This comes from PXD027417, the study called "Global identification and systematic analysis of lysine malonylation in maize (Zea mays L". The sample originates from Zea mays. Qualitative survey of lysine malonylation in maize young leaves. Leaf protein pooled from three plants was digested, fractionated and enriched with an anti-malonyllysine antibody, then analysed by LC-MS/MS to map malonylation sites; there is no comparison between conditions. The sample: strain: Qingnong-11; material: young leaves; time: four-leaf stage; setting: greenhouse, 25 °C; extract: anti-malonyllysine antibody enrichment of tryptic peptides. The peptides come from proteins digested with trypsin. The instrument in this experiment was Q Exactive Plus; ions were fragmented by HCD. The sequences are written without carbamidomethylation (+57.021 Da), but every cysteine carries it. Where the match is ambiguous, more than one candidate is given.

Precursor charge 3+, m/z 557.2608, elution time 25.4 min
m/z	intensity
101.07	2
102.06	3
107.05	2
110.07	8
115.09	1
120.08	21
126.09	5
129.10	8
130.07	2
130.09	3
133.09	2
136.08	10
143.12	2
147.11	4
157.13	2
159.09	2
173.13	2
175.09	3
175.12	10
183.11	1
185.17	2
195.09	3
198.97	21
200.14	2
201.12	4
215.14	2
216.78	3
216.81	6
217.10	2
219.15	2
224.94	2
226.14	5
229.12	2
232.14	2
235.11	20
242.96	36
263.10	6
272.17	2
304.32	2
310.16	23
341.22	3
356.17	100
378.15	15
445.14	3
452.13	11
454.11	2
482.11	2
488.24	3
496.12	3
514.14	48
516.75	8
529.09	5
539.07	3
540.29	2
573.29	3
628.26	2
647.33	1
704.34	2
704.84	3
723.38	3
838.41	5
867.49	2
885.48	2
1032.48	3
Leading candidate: DFDFLGHDSAFKDR (99%)
PTMs: none
Chemical formula: C75H104N20O24
Calculated mass: 1668.7532 Da
Error: +4.4 ppm
Share of listed intensity explained: 25%
Neutral mass: 1668.761 Da
Stretches of unproven order: D1-F2, D3-F4, S9-D13
Peak labels: 175.12 y1 | 723.38 y6 | 838.41 y7 | 488.24 y8^2+ | 1032.48 y9 | 516.75 y9^2+ | 573.29 y10^2+ | 704.34 y12^2+ | 263.10 b2 | 310.16 y5-NH3^2+ | 235.11 a2 | 110.07 Imm-H | 120.08 Imm-F | 704.84 y12^2+ M+1